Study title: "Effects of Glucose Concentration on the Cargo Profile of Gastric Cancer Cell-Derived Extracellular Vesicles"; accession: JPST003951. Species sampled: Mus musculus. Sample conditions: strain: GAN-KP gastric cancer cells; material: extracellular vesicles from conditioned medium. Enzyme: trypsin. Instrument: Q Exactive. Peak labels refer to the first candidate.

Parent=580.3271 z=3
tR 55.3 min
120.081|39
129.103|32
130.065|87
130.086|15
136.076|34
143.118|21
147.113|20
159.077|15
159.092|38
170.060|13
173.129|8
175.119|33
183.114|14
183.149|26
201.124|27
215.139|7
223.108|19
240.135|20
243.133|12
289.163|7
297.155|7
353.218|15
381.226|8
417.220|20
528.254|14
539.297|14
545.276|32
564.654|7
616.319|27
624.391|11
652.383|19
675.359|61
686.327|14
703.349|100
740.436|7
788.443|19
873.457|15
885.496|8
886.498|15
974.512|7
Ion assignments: [(175.119, "y1 +R"), (289.163, "y2 +N"), (417.220, "y3 +Q"), (545.276, "y4 +Q"), (616.319, "y5 +A"), (703.349, "y6 +S"), (873.457, "y8 +GI"), (974.512, "y9 +T"), (240.135, "b2 +[Gln->pyro-Glu]-QK"), (539.297, "b4 +WL"), (652.383, "b5 +L"), (528.254, "y4-NH3"), (686.327, "y6-NH3"), (223.108, "b2-NH3"), (624.391, "a5"), (159.077, "int. TG"), (173.129, "int. IS-CO"), (183.114, "int. IS-H2O"), (201.124, "int. IS"), (215.139, "int. LT"), (159.092, "W immonium")]
Possible identities:
* [Gln->pyro-Glu]-QKWLLLTGISAQQNR 99%
Modifications: cyclisation to pyroglutamate on the N-terminus; Molecular formula: C78H127N23O22; Theoretical neutral mass: 1737.9526 Da; Precursor mass error: +3.9 ppm; Bond coverage: 11 of 14; Residues the ladder does not order: Q1-K2, W3-L4, G8-I9